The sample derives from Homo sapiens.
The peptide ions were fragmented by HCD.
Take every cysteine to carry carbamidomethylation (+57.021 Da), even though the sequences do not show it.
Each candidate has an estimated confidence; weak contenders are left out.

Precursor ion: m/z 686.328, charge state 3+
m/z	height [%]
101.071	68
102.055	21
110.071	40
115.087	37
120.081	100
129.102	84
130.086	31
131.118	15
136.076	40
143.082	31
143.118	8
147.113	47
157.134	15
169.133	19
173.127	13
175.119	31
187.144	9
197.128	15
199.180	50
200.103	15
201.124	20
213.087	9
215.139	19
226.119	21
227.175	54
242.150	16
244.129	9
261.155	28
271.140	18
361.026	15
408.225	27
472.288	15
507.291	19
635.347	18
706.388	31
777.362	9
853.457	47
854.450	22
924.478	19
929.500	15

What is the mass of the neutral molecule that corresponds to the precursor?
That works out to 2055.962 Da: (m/z − 1.00728) × 3.

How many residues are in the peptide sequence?
Number of residues: 18.

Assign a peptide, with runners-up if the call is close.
{"AAQEDLETM[Oxidation]QAFAQVFNK": "99%"}

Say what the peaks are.
147.113 y1
261.155 y2
408.225 y3
507.291 y4
635.347 y5
706.388 y6
853.457 y7
143.082 b2
271.140 b3
129.102 y1-H2O
130.086 y1-NH3
244.129 y2-NH3
115.087 a2
200.103 int(AQ)
101.071 immonium Q
102.055 immonium E
120.081 immonium F

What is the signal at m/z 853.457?
The signal at m/z 853.457 is annotated y7: the last 7 residues (FAQVFNK), charge 1+.

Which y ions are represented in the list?
y1, y2, y3, y4, y5, y6 and y7.